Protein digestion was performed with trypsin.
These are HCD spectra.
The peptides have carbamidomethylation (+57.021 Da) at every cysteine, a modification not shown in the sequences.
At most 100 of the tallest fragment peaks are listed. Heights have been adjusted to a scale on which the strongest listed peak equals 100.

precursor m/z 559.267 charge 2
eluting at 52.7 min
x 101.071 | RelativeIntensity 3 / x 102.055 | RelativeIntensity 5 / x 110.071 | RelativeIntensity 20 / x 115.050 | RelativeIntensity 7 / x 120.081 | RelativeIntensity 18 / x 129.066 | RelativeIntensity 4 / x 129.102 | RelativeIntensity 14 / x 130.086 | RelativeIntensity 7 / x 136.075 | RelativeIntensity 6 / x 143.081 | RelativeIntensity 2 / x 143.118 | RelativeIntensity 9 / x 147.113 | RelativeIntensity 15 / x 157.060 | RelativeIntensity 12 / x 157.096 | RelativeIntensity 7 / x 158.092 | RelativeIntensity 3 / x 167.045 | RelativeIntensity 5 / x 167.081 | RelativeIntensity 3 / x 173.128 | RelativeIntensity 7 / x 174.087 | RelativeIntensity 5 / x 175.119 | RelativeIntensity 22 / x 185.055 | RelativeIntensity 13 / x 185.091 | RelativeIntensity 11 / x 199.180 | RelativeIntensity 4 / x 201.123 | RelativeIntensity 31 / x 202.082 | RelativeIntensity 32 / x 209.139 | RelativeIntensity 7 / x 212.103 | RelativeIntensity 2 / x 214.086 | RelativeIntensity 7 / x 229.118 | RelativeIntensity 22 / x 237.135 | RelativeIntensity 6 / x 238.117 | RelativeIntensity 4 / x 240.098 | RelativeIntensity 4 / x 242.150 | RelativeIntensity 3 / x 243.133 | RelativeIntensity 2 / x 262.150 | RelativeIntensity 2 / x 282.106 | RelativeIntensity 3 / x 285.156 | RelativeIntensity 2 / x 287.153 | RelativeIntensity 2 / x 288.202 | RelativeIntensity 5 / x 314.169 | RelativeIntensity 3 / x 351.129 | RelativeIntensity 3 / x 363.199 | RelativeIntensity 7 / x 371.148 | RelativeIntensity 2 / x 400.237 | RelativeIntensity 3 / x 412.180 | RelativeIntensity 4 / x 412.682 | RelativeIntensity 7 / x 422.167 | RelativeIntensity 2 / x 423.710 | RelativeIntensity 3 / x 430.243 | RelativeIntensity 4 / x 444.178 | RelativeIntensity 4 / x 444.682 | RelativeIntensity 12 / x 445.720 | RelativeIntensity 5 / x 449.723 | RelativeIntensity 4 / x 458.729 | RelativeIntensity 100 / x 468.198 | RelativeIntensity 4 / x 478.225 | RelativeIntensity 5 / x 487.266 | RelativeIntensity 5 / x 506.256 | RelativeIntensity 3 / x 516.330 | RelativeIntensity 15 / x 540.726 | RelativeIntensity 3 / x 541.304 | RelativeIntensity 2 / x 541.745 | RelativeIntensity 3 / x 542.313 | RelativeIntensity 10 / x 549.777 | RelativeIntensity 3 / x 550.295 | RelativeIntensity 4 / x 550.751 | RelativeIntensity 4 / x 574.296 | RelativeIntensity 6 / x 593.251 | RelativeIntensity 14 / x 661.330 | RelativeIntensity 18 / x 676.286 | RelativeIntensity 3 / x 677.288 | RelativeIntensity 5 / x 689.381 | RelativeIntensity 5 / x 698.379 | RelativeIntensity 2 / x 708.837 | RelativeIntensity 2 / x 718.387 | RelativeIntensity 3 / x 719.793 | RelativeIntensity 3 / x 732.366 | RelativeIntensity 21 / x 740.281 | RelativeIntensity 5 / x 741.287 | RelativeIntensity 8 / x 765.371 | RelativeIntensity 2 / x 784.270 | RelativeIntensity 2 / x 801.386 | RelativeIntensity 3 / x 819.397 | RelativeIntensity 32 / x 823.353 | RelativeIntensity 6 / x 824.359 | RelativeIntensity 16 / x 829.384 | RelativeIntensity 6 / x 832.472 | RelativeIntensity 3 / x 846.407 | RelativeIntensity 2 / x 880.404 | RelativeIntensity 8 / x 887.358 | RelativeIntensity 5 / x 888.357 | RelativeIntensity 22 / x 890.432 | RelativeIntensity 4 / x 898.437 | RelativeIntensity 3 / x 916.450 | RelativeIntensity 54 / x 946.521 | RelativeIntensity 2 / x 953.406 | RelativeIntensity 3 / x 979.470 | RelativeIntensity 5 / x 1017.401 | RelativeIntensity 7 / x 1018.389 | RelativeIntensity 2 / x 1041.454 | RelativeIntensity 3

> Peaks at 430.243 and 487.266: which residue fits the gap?
The observed gap, 57.023, agrees with the residue mass of glycine (G), 57.021.

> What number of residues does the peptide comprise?
11 residues long.

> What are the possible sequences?
SNPSASSGPWK [secure]

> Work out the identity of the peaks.
y9²⁺ at 458.729; y9 at 916.450; b2 at 202.082; y8 at 819.397; y7 at 732.366; y6 at 661.330; y1 at 147.113; y1-H2O at 129.102; b2-NH3 at 185.055; y1-NH3 at 130.086; y5 at 574.296; a2 at 174.087; y4 at 487.266; y3 at 430.243; y9-H2O²⁺ at 449.723; precursor-NH3²⁺ at 550.751; y9-H2O at 898.437; b10-H2O at 953.406; b3-NH3 at 282.106; y8-H2O at 801.386

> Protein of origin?
Chromosome alignment-maintaining phosphoprotein 1 (CHAMP1, Q96JM3), residues 325 to 335.

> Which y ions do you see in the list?
y1, y3, y4, y5, y6, y7, y8 and y9.

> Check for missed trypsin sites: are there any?
Missed cleavages: none.

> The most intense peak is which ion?
The peak at m/z 458.729 is assigned to y9²⁺, which represents the last 9 residues (PSASSGPWK), charge 2+.